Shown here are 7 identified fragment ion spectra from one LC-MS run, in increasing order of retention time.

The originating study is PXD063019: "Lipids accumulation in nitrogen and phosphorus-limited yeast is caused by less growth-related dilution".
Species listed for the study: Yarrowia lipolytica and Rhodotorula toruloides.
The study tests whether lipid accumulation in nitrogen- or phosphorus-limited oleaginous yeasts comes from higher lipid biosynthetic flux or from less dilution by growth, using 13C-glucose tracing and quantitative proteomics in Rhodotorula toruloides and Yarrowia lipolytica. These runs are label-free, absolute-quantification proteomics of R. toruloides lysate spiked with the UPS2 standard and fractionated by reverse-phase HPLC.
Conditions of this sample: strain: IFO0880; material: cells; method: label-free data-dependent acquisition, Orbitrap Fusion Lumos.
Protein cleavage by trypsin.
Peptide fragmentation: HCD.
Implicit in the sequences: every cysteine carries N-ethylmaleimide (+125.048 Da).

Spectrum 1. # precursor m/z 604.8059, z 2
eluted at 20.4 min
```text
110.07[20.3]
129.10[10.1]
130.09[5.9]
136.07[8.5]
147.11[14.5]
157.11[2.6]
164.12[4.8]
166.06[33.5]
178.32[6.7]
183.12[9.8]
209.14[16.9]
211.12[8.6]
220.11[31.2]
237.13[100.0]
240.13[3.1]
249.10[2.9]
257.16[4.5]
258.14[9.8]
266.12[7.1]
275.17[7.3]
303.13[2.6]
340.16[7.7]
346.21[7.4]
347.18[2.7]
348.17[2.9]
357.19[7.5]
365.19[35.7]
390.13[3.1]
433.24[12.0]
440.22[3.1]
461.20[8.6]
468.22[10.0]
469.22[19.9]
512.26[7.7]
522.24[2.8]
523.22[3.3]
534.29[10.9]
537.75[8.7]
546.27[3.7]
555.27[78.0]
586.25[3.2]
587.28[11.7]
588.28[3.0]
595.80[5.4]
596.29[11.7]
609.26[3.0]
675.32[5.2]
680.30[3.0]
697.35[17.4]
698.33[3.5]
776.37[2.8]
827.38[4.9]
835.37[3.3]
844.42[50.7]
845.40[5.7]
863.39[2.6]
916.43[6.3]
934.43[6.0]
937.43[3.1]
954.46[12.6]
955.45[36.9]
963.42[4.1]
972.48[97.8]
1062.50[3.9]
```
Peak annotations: imm H 110.07, y1-H2O 129.10, y1-NH3 130.09, imm Y 136.07, y1 147.11, a2 209.14, b2 237.13, y2-H2O 257.16, y2-NH3 258.14, int(HQ) 266.12, y2 275.17, y3 346.21, b3-H2O 347.18, b3-NH3 348.17, b3 365.19, y4 433.24, b4 512.26, y5 534.29, y9-H2O++ 546.27, y9++ 555.27, precursor-H2O++ 595.80, precursor-NH3++ 596.29, b5 675.32, y6 697.35, b6 776.37, y7-NH3 827.38, y7 844.42, b7-H2O 845.40, b7 863.39, b8-H2O 916.43, b8 934.43, y8-H2O 954.46, y8-NH3 955.45, y8 972.48, b9 1062.50
Interpretation: VHQFYTSAQK (prob. 99%)
Chemical formula: C55H81N15O16
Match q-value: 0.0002

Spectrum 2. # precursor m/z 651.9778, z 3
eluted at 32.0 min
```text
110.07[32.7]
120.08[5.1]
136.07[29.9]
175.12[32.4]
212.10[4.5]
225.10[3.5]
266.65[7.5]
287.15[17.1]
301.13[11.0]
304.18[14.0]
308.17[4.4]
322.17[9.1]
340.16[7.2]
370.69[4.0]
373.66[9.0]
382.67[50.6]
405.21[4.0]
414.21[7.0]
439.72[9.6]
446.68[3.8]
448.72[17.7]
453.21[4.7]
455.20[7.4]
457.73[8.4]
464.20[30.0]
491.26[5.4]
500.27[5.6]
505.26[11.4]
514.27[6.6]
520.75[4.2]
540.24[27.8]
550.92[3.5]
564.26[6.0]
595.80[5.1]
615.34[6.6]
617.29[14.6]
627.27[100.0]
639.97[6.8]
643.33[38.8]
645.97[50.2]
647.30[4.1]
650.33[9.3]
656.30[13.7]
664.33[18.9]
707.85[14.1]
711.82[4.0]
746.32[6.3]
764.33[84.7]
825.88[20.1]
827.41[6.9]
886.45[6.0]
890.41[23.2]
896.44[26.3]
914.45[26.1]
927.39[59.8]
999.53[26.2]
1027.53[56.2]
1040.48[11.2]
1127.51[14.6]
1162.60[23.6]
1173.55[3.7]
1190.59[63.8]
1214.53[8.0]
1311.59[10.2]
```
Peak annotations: imm H 110.07, imm F 120.08, imm Y 136.07, y1 175.12, int(PN) 212.10, int(HS) 225.10, b2-NH3 287.15, int(YH) 301.13, b2 304.18, b5++ 322.17, int(PNQ) 340.16, b6++ 370.69, y6-H2O++ 373.66, y6++ 382.67, b7-H2O++ 405.21, b7++ 414.21, b8-H2O++ 448.72, y3 453.21, y7-H2O++ 455.20, b8++ 457.73, y7++ 464.20, b9-H2O++ 505.26, b9++ 514.27, y8++ 520.75, y4 540.24, y14+++ 550.92, y9++ 564.26, b10++ 595.80, a5 615.34, y5 627.27, b5 643.33, precursor-H2O+++ 645.97, y11-H2O++ 647.30, y11++ 656.30, b11++ 664.33, b12++ 707.85, y12-NH3++ 711.82, y6-H2O 746.32, y6 764.33, y14++ 825.88, b7 827.41, a8 886.45, b15++ 890.41, b8-H2O 896.44, b8 914.45, y7 927.39, a9 999.53, b9 1027.53, y8 1040.48, y9 1127.51, a10 1162.60, b10 1190.59, y10 1214.53, y11 1311.59
Interpretation: FRPNQPSSIYHSSYDR (prob. 99%)
Chemical formula: C86H124N26O27
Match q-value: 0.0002

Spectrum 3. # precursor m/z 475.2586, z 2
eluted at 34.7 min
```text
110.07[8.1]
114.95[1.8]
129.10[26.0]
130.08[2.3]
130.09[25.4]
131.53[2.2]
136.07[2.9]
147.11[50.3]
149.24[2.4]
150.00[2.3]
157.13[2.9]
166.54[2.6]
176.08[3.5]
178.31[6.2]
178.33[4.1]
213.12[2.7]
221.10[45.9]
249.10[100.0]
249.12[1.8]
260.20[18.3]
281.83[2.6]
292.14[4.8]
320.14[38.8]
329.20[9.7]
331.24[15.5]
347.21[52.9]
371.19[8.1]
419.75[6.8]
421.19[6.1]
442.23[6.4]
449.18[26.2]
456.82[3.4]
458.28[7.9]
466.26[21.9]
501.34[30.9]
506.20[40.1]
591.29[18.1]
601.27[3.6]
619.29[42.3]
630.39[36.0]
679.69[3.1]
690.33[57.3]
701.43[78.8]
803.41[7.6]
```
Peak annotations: imm H 110.07, y1-H2O 129.10, y1-NH3 130.09, y1 147.11, a2 221.10, b2 249.10, y2 260.20, a3 292.14, b3 320.14, y3 331.24, int(AEGL) 371.19, y8++ 419.75, a4 421.19, b4 449.18, precursor-H2O++ 466.26, y5 501.34, b5 506.20, a6 591.29, b6-H2O 601.27, b6 619.29, y6 630.39, b7 690.33, y7 701.43, b8 803.41
Interpretation: [-17.0265]-QHAEGLAIK (prob. 99%)
Chemical formula: C42H68N12O13
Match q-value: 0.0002
Source protein: Eukaryotic translation initiation factor 3 subunit A (TIF32, A0A511K8Y7)

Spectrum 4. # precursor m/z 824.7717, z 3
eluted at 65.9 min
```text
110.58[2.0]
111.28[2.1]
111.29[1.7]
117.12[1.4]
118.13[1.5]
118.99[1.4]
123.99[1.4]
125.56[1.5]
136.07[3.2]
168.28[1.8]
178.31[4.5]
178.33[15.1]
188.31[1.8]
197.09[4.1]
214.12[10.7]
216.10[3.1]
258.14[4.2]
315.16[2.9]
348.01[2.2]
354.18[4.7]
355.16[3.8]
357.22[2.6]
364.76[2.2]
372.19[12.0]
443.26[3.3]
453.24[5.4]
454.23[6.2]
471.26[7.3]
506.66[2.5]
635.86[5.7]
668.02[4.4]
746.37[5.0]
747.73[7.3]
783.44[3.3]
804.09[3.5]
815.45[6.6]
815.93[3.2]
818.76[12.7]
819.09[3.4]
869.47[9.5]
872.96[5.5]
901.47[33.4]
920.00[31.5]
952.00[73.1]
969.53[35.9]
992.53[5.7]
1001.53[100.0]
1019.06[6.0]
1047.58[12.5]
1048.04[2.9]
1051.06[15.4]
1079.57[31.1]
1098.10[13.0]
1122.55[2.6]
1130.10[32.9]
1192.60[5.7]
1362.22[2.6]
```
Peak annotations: b2-NH3 197.09, b2 214.12, int(NT) 216.10, int(TGV) 258.14, b3 315.16, b4-H2O 354.18, b4-NH3 355.16, int(TGVV) 357.22, b4 372.19, a5 443.26, b5-H2O 453.24, b5-NH3 454.23, b5 471.26, y11++ 635.86, y14++ 815.45, precursor-H2O+++ 818.76, precursor-NH3+++ 819.09, y16-CH4SO++ 869.47, y15++ 872.96, y16++ 901.47, y17-CH4SO++ 920.00, y17++ 952.00, y18-CH4SO++ 969.53, y18-H2O++ 992.53, y18++ 1001.53, y19-CH4SO++ 1019.06, y20-CH4SO++ 1047.58, y19++ 1051.06, y20++ 1079.57, y21-CH4SO++ 1098.10, y21++ 1130.10
Interpretation: VNTGVVTGDM[+15.9949]LVNGRPLPVSFQR (prob. 90%)
Chemical formula: C107H178N32O33S
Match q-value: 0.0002

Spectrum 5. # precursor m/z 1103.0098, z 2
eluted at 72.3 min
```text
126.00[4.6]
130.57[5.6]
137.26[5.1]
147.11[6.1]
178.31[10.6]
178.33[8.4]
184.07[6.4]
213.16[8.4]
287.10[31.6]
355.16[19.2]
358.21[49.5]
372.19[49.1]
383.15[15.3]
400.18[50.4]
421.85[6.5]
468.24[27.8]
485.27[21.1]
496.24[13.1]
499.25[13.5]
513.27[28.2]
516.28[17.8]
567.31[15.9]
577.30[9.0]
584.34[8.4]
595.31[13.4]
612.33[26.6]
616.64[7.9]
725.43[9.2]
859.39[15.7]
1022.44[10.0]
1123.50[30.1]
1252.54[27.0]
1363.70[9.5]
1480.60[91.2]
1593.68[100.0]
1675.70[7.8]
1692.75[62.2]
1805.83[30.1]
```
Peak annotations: y1 147.11, int(IV) 213.16, b3 287.10, y3 358.21, a4 372.19, b4-NH3 383.15, b4 400.18, a5 485.27, b5-NH3 496.24, y5-NH3 499.25, b5 513.27, y5 516.28, a6 584.34, b6-NH3 595.31, b6 612.33, y8 859.39, y9 1022.44, y10 1123.50, y11 1252.54, y12 1480.60, y13 1593.68, y14 1692.75, y15 1805.83
Interpretation: GDNIIVICETYNNDGTPNK (prob. 99%)
Chemical formula: C93H145N25O35S
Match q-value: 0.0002

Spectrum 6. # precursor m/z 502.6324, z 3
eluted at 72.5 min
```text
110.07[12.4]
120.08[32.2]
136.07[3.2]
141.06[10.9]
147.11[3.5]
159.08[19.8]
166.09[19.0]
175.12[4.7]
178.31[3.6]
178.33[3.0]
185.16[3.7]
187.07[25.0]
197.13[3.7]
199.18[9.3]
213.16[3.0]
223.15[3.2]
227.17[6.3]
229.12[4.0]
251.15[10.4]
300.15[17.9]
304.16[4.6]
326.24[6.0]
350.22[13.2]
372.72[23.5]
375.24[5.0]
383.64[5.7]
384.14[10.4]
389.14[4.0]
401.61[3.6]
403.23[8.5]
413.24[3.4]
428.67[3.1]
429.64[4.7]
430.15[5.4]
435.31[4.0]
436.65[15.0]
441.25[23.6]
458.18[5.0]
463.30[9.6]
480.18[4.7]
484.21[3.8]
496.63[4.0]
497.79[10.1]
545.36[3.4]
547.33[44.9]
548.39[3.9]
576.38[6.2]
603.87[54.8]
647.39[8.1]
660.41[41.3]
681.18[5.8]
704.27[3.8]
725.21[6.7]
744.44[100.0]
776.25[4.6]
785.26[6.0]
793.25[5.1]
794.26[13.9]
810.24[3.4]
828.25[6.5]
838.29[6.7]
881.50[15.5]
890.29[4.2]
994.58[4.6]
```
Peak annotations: imm H 110.07, imm Y 136.07, a2 159.08, y1 175.12, int(LV-CO) 185.16, b2 187.07, int(LL-CO) 199.18, int(LV) 213.16, int(LH-CO) 223.15, int(LL) 227.17, int(LH) 251.15, b3 300.15, int(LLV) 326.24, int(VLH) 350.22, y6++ 372.72, b4 413.24, y7++ 441.25, int(LVLH) 463.30, precursor-H2O+++ 496.63, y8++ 497.79, y9++ 547.33, y10++ 603.87, y5 647.39, y11++ 660.41, y6 744.44, y7 881.50, y8 994.58
Interpretation: GELLVLHPPLVYR (prob. 99%)
Chemical formula: C72H116N18O17
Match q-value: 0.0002

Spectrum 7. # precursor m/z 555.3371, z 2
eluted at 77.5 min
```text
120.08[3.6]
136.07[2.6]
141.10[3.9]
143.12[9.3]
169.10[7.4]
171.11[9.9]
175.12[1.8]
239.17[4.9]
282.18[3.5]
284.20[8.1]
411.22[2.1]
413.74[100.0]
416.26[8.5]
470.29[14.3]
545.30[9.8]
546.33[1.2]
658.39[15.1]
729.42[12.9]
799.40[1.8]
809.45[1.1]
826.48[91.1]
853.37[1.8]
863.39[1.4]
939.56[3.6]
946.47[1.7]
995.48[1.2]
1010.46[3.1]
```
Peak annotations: int(PA-CO) 141.10, a2 143.12, int(PA) 169.10, b2 171.11, y1 175.12, int(LPA) 282.18, b3 284.20, int(PALE) 411.22, y8++ 413.74, y4 416.26, y9++ 470.29, y5 545.30, precursor-H2O++ 546.33, y6 658.39, y7 729.42, y8-NH3 809.45, y8 826.48, y9 939.56
Interpretation: GLLPALEGALR (prob. 99%)
Chemical formula: C50H88N14O14
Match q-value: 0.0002